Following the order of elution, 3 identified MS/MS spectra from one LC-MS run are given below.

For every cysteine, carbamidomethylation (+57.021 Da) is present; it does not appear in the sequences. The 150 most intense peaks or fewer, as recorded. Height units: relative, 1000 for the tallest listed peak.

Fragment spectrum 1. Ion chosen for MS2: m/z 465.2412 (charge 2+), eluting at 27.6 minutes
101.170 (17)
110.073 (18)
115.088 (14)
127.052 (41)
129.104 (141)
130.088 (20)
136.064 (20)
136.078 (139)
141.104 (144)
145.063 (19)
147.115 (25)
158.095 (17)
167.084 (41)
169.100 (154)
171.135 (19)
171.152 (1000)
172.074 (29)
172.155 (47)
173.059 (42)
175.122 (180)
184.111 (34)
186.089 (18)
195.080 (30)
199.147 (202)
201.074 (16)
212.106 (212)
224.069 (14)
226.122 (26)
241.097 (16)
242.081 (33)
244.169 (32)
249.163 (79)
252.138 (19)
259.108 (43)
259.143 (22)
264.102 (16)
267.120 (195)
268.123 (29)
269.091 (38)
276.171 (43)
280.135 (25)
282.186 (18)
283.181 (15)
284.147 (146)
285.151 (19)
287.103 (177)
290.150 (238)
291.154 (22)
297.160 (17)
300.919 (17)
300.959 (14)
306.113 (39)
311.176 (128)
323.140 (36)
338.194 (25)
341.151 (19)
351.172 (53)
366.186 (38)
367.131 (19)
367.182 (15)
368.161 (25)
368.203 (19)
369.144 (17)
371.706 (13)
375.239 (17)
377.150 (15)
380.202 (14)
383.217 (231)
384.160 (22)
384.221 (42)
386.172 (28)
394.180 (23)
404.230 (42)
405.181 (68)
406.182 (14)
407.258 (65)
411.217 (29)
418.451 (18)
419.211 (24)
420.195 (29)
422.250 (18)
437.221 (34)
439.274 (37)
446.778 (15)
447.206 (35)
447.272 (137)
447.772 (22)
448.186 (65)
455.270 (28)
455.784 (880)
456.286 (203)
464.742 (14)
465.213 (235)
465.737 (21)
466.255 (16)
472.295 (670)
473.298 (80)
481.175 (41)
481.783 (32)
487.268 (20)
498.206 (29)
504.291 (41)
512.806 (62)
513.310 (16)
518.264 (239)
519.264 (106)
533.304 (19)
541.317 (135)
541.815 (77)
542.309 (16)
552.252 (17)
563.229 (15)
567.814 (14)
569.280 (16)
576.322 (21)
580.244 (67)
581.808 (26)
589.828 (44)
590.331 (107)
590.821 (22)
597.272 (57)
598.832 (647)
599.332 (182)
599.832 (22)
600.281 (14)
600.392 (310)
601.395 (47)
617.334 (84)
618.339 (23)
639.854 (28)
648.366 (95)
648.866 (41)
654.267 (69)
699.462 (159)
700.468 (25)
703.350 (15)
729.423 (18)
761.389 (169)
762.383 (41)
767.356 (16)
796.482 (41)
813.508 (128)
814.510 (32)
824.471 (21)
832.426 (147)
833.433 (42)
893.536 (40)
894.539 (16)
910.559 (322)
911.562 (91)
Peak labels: y1 +R = 175.122; y2 +T = 276.171; y3 +Q = 404.230; y6 +LED = 761.389; y7 +A = 832.426; b2 +PA = 169.100; b3 +L = 282.186; y1-NH3 = 158.095; y2-NH3 = 259.143; a2 = 141.104; y7 isotope = 833.433
Peptide call: PALEDQTR 90%
Formula: C38H64N12O15 | Theoretical neutral mass: 928.4614 Da | Precursor error: +6.9 ppm

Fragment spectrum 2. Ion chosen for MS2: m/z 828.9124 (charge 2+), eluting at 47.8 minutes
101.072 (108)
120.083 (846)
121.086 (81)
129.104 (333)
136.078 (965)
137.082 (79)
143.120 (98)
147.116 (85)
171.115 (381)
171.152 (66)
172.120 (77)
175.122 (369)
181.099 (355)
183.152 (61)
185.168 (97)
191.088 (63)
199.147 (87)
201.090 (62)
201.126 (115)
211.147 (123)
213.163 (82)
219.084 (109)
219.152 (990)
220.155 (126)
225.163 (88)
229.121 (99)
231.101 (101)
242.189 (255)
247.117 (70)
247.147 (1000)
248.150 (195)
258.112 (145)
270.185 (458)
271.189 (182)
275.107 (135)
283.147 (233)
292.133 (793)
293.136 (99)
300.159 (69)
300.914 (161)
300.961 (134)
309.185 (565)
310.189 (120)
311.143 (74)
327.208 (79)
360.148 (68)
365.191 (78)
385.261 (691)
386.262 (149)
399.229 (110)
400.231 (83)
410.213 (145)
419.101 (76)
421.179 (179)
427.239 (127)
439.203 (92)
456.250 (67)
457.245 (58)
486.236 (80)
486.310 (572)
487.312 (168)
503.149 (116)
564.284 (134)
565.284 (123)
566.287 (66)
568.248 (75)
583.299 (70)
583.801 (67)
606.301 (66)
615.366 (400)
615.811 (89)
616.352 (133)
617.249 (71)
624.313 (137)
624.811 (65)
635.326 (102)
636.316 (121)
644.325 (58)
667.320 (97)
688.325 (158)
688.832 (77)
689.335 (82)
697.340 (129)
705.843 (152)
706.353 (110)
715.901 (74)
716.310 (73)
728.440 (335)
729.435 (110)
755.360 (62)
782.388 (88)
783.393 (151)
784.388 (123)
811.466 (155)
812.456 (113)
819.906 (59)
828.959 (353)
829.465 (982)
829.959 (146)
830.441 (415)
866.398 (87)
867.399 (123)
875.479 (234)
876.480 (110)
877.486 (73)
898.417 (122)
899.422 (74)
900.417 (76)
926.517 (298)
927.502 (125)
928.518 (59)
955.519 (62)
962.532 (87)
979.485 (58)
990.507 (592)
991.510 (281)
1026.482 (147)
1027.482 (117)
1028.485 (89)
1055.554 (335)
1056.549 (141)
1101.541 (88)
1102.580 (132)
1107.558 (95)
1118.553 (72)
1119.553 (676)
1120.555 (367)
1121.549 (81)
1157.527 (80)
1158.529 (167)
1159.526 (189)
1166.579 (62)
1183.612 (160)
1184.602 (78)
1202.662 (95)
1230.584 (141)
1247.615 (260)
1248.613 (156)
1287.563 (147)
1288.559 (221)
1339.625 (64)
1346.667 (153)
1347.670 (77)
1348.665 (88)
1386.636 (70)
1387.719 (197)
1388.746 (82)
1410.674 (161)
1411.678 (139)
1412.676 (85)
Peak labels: y1 +R = 175.122; y3 +PL = 385.261; y4 +T = 486.310; y6 +IE = 728.440; y7 +M[+15.9949] = 875.479; y8 +N[+0.9840] = 990.507; y9 +E = 1119.553; y10 +Q = 1247.615; y10²⁺ = 624.313; y11 +Y = 1410.674; y11²⁺ = 705.843; b2 +VF = 247.147; b3 +Y = 410.213; b5 +QE = 667.320; y9-CH4SO = 1055.554; y9-H2O = 1101.541; y10-CH4SO = 1183.612; y10-NH3 = 1230.584; a2 = 219.152; precursor-H2O²⁺ = 819.906; int. PL-CO = 183.152; int. PL = 211.147; int. ET = 231.101; int. QE = 258.112; int. FY-CO = 283.147; int. YQ = 292.133; int. FY = 311.143; int. YQE = 421.179; int. FYQ = 439.203; int. FYQE = 568.248; imm. Q = 101.072; imm. F = 120.083; imm. Y = 136.078; imm. F isotope = 121.086; imm. Y isotope = 137.082; a2 isotope = 220.155; b2 isotope = 248.150; int. YQ isotope = 293.136; y3 isotope = 386.262; y4 isotope = 487.312; y10²⁺ isotope = 624.811; y7 isotope = 876.480; y7 2nd isotope = 877.486; y8 isotope = 991.510; y9-CH4SO isotope = 1056.549; y9 isotope = 1120.555; y9 2nd isotope = 1121.549; y10 isotope = 1248.613; y11 isotope = 1411.678; y11 2nd isotope = 1412.676
Peptide call: VFYQEN[+0.9840]M[+15.9949]IETPLR 99%
Formula: C74H113N17O24S | Theoretical neutral mass: 1655.7865 Da | Precursor error: +14.3 ppm

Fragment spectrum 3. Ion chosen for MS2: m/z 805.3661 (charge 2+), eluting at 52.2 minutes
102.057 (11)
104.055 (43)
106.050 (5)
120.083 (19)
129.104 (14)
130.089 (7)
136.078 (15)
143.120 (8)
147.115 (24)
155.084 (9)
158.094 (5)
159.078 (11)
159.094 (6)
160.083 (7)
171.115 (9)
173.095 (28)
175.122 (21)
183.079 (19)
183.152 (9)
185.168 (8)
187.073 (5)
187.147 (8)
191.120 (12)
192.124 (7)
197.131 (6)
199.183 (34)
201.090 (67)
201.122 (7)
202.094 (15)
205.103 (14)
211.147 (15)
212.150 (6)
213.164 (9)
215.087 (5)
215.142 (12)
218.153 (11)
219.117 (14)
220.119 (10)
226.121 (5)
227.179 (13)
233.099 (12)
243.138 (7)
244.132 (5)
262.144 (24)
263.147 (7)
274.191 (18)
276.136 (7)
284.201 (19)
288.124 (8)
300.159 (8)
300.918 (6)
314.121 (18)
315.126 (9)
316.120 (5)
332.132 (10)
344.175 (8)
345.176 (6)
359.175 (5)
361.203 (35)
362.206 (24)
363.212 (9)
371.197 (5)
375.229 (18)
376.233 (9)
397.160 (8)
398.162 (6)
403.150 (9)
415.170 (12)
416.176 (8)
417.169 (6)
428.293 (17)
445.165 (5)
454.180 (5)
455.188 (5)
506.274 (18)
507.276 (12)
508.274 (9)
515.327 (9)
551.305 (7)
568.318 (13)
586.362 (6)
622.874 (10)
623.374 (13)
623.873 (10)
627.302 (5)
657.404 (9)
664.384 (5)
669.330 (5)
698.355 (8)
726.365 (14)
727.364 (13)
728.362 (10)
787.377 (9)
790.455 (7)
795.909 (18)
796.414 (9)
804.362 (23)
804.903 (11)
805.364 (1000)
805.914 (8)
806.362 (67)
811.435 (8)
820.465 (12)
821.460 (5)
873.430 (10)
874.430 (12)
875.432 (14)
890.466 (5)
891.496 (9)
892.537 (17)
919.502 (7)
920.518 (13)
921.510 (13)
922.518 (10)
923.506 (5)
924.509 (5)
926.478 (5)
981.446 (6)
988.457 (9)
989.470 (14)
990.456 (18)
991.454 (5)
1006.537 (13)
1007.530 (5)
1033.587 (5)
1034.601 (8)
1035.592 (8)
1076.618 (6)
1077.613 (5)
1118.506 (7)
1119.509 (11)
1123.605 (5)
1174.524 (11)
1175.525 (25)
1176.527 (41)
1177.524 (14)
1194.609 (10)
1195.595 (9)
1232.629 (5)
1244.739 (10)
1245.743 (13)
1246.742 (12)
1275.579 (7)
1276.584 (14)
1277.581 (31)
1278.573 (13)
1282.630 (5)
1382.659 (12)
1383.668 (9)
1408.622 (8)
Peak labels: y1 +K = 147.115; y2 +D = 262.144; y3 +L = 375.229; y4 +M = 506.274; y6 +GY = 726.365; y7 +F = 873.430; y8 +D = 988.457; y10 +GE = 1174.524; y11 +T = 1275.579; b2 +EA = 201.090; b3 +M = 332.132; y1-H2O = 129.104; y1-NH3 = 130.089; y2-H2O = 244.132; b2-H2O = 183.079; b3-H2O = 314.121; b4-H2O = 415.170; a1 = 102.057; a2 = 173.095; int. TGE = 288.124; int. TGED = 403.150; imm. M = 104.055; imm. F = 120.083; imm. Y = 136.078; b2 isotope = 202.094; y2 isotope = 263.147; y3 isotope = 376.233; y4 isotope = 507.276; y4 2nd isotope = 508.274; y6 isotope = 727.364; y6 2nd isotope = 728.362; y7 isotope = 874.430; y7 2nd isotope = 875.432; y10 isotope = 1175.525; y10 2nd isotope = 1176.527; y10 3rd isotope = 1177.524; y11 isotope = 1276.584; y11 2nd isotope = 1277.581; y11 3rd isotope = 1278.573
Peptide call: EAMTGEDFGYMLDK at M+3 90%
Formula: C69H103N15O25S2 | Theoretical neutral mass: 1605.6691 Da

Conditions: Digestion: trypsin. Fragment spectra were generated by HCD and measured on Q Exactive HF-X.